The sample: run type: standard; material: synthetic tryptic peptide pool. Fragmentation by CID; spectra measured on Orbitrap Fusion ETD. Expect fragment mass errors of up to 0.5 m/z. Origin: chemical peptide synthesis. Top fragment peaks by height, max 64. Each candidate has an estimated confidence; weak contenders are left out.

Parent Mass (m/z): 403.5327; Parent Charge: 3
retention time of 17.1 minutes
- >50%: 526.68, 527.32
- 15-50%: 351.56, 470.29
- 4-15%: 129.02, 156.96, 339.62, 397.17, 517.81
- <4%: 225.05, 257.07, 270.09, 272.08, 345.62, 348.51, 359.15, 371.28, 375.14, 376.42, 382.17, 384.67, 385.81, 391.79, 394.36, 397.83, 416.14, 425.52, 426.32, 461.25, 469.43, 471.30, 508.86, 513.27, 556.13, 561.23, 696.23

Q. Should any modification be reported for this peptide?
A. Yes, it bears carbamidomethylation on C6.

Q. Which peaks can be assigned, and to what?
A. y5 = 513.27, y5++ = 257.07, y8++ +EHC(cam) = 470.29, y9++ +L = 526.68, y9+++ = 351.56, y10+++ +V = 384.67, b2 +GV = 156.96, b3 +L = 270.09, y8-H2O++ = 461.25, b6-H2O++ = 339.62, a2 = 129.02, b10++ or y9-H2O++ = 517.81

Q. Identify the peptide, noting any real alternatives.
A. GVLEHC(cam)PGSPR (near certain, 99%)

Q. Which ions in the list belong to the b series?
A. b2 and b3.

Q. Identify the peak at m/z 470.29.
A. You are looking at y8++ at m/z 470.29, which corresponds to the last 8 residues (EHCPGSPR), charge 2+.